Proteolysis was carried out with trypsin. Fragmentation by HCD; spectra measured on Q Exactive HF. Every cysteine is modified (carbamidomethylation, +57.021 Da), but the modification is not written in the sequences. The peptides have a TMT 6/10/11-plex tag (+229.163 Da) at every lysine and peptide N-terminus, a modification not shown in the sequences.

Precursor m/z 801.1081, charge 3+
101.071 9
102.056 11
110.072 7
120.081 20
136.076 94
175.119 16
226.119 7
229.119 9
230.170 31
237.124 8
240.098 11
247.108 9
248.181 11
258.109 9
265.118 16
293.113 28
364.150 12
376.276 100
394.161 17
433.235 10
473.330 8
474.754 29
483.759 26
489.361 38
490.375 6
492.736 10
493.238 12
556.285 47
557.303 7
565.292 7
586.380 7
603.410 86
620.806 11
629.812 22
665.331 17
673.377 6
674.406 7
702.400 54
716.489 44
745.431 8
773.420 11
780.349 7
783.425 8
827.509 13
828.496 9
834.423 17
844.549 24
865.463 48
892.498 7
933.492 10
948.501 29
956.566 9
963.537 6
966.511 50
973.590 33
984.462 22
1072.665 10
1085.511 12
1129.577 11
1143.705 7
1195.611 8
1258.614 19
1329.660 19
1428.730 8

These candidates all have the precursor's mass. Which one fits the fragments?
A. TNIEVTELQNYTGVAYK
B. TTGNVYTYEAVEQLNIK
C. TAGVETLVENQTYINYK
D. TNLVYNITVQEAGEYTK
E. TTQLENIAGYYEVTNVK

Final answer: B, TTGNVYTYEAVEQLNIK. Matched b and y fragment ions: 1 for A, 15 for B, 1 for C, 1 for D and 1 for E.

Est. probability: 99%
Explained peaks: 101.071 -> imm Q, 102.056 -> imm E, 136.076 -> imm Y, 229.119 -> VE internal, 230.170 -> cleaved tag, 237.124 -> YT-CO internal, 240.098 -> EQ-H2O internal, 247.108 -> YT-H2O internal, 258.109 -> EQ internal, 265.118 -> YT internal, 293.113 -> YE internal, 364.150 -> YEA internal, 376.276 -> y1, 394.161 -> TYE internal, 489.361 -> y2, 586.380 -> y3-NH3, 603.410 -> y3, 674.406 -> a5, 702.400 -> b5, 716.489 -> y4, 844.549 -> y5, 865.463 -> b6, 948.501 -> b7-H2O, 956.566 -> y6-NH3, 966.511 -> b7, 973.590 -> y6, 1072.665 -> y7, 1129.577 -> b8, 1143.705 -> y8, 1258.614 -> b9, 1329.660 -> b10, 1428.730 -> b11
Likely co-fragmented peptide: VLESSFAQNPLPPEEELDR (3+, m/z 800.42): 175.119 -> y1, 745.431 -> b5, 892.498 -> b6, 963.537 -> b7, 984.462 -> y8